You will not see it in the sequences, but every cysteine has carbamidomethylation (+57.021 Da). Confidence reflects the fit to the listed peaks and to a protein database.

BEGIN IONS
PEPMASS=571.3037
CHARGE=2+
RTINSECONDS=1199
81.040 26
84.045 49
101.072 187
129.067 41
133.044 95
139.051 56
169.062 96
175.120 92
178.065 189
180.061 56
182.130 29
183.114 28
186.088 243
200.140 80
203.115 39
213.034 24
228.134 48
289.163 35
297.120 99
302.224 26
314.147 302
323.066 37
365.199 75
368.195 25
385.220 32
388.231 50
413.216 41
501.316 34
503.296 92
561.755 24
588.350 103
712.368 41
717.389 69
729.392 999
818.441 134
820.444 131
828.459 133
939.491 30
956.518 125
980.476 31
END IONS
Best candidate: GQQVPETNIR 0.99
Modifications: none | Elemental formula: C47H80N16O17 | Calculated monoisotopic mass: 1140.5887 Da | Precursor error: +3.6 ppm | Share of listed intensity explained: 68% | Cleavages seen: 5 of 9 | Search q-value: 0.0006 | Observed mass: 1140.593 Da
Annotation: y1 = 175.120 | y4 = 503.296 | y6 = 729.392 | y6 2+ = 365.199 | y7 = 828.459 | y8 = 956.518 | b2 = 186.088 | b3 = 314.147 | b4 = 413.216 | y3-NH3 = 385.220 | y6-NH3 = 712.368 | y8-NH3 = 939.491 | b2-NH3 = 169.062 | b3-NH3 = 297.120 | int QV-CO = 200.140 | int QV = 228.134 | immonium E-H2O = 84.045 | immonium Q = 101.072

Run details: Origin (species): Ursus arctos arctos. Recorded for this sample: material: blood plasma (EDTA); extract: 50K MWCO filter permeate. The sample was digested using trypsin. Recorded with HCD fragmentation (instrument: Q Exactive HF).